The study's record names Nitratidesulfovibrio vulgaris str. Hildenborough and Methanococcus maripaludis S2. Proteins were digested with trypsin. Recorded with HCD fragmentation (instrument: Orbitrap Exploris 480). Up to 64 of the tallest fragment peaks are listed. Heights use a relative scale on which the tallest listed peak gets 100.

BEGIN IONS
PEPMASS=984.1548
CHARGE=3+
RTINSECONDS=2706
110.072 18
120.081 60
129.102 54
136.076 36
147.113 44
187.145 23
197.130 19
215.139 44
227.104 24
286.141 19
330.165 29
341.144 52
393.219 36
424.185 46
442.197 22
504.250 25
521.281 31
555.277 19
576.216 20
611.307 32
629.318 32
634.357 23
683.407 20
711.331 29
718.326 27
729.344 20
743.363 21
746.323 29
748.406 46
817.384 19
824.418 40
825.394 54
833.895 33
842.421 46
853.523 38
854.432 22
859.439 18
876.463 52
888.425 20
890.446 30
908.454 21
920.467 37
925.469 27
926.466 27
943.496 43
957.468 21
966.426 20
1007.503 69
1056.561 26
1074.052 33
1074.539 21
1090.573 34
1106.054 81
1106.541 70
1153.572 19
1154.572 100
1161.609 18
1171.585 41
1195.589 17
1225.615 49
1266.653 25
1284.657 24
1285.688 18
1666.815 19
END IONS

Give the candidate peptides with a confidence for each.
ITIDGENVTLDLPENTAFMQNLQM(+15.99)VK
Confidence: 99%

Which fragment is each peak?
147.11 y_1; 393.22 y_3; 521.28 y_4; 634.36 y_5; 748.41 y_6; 876.46 y_7; 1007.50 y_8; 504.25 y_8(2+); 1154.57 y_9; 1225.62 y_10; 1666.82 y_14; 833.90 y_14(2+); 890.45 y_15(2+); 215.14 b_2; 629.32 b_6; 743.36 b_7; 842.42 b_8; 1056.56 b_10; 1171.59 b_11; 1284.66 b_12; 129.10 y_1-H2O; 859.44 y_7-NH3; 1090.57 y_9-CH4SO; 1161.61 y_10-CH4SO; 197.13 b_2-H2O; 611.31 b_6-H2O; 824.42 b_8-H2O; 825.39 b_8-NH3; 925.47 b_9-H2O; 1153.57 b_11-H2O; 1266.65 b_12-H2O; 187.15 a_2; 227.10 int(PE); 286.14 int(IDG); 330.17 int(TID); 341.14 int(PEN); 442.20 int(PENT); 120.08 F immonium; 926.47 b_9-H2O M+1

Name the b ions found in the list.
b2, b6, b7, b8, b10, b11 and b12.

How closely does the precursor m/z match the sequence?
Computed m/z 984.1561, giving -1.3 ppm error.

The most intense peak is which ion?
The m/z 1154.572 peak is y_9, meaning the last 9 residues (FMQNLQMVK), charge 1+.